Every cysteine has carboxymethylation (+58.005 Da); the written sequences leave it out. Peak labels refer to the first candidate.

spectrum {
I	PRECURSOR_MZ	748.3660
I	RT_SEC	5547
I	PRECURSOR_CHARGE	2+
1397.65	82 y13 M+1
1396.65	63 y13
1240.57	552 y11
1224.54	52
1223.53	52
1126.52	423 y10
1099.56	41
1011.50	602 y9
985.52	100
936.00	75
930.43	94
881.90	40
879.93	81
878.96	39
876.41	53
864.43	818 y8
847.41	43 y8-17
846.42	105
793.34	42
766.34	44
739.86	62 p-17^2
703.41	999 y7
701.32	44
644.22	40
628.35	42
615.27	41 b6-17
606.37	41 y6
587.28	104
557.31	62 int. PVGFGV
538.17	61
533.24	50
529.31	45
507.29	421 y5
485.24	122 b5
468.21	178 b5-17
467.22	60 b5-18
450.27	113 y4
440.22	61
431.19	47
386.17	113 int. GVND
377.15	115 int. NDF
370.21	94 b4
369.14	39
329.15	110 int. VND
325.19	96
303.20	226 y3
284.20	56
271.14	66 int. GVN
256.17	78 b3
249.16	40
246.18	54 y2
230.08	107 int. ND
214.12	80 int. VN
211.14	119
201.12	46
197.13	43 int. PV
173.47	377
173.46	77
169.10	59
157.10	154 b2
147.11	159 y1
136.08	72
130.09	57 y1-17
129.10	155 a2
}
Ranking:
1. VGVNDFCPVGFGVK: 99%
Elemental formula: C68H102N16O20S | Mass error: -0.2 ppm | Explained intensity: 73% | Neutral mass: 1494.717 Da

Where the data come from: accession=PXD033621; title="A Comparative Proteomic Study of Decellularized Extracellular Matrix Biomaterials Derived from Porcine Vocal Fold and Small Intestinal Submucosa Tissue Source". The sample was sourced from Sus scrofa. Conditions of this sample: material: vocal fold; treatment: decellularized. Peptides were generated by digestion with trypsin. Measured on Orbitrap Fusion.